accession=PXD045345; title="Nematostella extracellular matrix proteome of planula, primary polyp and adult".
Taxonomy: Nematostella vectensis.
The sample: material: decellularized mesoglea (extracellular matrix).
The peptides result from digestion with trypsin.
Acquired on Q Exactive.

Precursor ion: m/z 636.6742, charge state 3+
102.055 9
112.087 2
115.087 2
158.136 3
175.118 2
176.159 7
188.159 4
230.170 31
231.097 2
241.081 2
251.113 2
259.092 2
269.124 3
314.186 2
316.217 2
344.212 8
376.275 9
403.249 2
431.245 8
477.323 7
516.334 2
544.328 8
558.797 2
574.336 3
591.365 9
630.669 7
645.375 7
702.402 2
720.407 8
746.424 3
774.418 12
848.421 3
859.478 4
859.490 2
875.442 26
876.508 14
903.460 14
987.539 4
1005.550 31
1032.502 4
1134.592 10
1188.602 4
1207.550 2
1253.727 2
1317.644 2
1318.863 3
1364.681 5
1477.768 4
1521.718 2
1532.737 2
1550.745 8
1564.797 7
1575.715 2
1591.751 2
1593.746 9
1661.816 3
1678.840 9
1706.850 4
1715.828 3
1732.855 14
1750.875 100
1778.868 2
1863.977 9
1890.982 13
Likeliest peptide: [TMT6plex]-NSLTEEERENTK[TMT6plex] (confident)
Modifications: a TMT 6/10/11-plex tag on the N-terminus and a TMT 6/10/11-plex tag on K12 | Precursor mass error: +0.3 ppm | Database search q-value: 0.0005 | From protein: Guanine nucleotide-binding protein G(s) subunit alpha (NEMVEDRAFT_v1g158666, A7RHA6) | Species: Nematostella vectensis | Observed mass: 1907.001 Da
Marked peaks: y1 at 376.275; y2 at 477.323; y3 at 591.365; y4 at 720.407; y5 at 876.508; y6 at 1005.550; y7 at 1134.592; y9 at 1364.681; y10 at 1477.768; y11 at 1564.797; b1 at 344.212; b2 at 431.245; b3 at 544.328; b4 at 645.375; b5 at 774.418; b6 at 903.460; b7 at 1032.502; b8 at 1188.602; b9 at 1317.644; b11 at 1532.737; y3-NH3 at 574.336; y4-H2O at 702.402; y5-NH3 at 859.478; y6-H2O at 987.539; y7-H2O²⁺ at 558.797; a1 at 316.217; a2 at 403.249; a3 at 516.334; a5 at 746.424; parent-H2O³⁺ at 630.669; TE internal at 231.097; EE-H2O internal at 241.081; EE internal at 259.092; immonium E at 102.055; immonium R-NH3 at 112.087; intact tag at 230.170